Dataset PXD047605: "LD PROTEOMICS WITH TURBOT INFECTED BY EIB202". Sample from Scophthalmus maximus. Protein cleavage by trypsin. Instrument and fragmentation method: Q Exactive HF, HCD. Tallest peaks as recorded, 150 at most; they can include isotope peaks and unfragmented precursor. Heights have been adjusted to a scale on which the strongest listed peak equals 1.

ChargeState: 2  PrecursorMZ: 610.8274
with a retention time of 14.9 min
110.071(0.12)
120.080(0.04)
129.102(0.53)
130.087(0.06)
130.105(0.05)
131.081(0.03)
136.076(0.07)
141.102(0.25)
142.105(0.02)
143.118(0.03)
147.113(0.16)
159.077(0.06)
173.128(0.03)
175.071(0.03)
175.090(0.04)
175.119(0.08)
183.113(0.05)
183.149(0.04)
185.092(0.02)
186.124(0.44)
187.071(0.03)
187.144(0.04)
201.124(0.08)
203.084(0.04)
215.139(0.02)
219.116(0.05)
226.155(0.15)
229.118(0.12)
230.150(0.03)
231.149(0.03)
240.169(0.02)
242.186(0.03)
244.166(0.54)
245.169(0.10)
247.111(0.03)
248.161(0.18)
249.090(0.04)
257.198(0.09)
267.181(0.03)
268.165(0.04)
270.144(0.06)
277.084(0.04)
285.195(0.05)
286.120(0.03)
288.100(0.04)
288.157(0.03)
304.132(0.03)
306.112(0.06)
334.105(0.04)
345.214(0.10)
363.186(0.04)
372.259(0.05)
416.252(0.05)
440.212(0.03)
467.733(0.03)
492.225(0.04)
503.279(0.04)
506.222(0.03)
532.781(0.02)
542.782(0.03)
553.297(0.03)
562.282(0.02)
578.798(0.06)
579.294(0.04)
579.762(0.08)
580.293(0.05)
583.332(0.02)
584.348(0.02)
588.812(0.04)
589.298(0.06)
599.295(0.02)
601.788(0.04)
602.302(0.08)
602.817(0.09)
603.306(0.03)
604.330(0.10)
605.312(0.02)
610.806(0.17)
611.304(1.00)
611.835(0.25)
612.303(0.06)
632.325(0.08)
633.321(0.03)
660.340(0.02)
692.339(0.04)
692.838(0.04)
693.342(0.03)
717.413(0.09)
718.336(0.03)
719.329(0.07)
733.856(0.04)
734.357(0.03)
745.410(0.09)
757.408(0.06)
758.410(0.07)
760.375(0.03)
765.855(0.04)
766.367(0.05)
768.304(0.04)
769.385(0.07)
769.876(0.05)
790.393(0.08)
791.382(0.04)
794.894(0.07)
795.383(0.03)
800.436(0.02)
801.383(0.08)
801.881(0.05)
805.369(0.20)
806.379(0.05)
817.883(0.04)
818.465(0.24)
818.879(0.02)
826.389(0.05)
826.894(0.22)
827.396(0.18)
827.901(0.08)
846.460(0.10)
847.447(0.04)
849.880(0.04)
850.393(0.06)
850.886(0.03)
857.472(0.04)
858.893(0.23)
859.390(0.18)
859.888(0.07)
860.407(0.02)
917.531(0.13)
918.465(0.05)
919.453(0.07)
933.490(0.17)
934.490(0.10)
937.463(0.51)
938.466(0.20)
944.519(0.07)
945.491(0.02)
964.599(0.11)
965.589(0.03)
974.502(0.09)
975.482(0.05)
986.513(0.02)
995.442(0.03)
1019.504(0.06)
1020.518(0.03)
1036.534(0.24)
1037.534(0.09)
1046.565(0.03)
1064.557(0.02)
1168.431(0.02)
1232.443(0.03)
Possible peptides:
1. SSISTLSEAPTK [90%]
Molecular formula: C51H89N13O21 | Calculated mass: 1219.6296 Da | Precursor error: +8.7 ppm | Share of listed intensity explained: 15% | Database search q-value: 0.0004 | From protein: MICOS complex subunit MIC13 (micos13, A0A2U9C4U3) | Protein's organism: Scophthalmus maximus | Observed mass: 1219.640 Da | Order not shown by the fragments: S7-E8
Fragment assignments:
129.10	y1-H2O
130.09	y1-NH3
130.11	y1-H2O isotope
147.11	y1
175.07	b2
230.15	y2-H2O
248.16	y2
270.14	b3-H2O
288.16	b3
345.21	y3
416.25	y4
632.33	y6
745.41	y7
846.46	y8
933.49	y9
934.49	y9 isotope
1046.57	y10
Probable co-eluting peptide: GTM[Oxidation]VTITSATPK, charge 2, m/z 611.82; its peaks: b2 159.08, y2 244.17, b3 306.11, y5 503.28, y6 604.33, y7 717.41, y8 818.47, y9 917.53